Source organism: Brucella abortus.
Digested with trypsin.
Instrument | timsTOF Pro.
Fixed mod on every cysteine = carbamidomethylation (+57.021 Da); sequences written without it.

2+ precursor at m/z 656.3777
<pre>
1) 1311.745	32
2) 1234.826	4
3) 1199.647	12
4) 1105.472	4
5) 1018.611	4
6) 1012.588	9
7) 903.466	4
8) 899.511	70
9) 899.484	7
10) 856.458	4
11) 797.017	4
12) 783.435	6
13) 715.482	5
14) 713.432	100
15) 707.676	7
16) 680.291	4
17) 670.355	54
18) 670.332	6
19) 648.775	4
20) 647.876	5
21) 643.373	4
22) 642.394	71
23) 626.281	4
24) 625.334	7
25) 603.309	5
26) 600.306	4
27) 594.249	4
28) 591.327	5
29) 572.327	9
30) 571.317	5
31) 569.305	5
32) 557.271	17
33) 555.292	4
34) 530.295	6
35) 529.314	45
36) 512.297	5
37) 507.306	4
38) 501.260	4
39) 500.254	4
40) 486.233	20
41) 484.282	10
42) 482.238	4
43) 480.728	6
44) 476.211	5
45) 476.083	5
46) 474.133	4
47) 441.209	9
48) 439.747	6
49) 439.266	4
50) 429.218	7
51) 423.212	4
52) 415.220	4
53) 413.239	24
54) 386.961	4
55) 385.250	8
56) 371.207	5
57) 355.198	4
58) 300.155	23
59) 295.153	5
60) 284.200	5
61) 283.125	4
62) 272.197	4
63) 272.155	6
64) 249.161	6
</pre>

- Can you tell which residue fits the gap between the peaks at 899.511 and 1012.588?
  Gap of 113.077 observed, consistent with residue mass 113.084 for leucine or isoleucine (L/I).

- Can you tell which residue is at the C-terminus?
  The residue is arginine (R).

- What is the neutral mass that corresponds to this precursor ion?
  1310.741 Da, which is the difference m/z − 1.00728 multiplied by 2.

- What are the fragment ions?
  y7 at 713.432, y6 at 642.394, y8 at 899.511, b6 at 670.355, y5 at 529.314, precursor at 1311.745, b4 at 413.239, b3 at 300.155, internal-GELW at 486.233, y9 at 1012.588, b7 at 783.435, y11-NH3^2 at 591.327, internal-LWA at 371.207, y10^2 at 571.317, internal-PSAV at 355.198

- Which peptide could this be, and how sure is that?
  IGELWALPSAVR
Certainty: 0.99

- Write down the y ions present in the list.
  y5, y6, y7, y8, y9 and y10.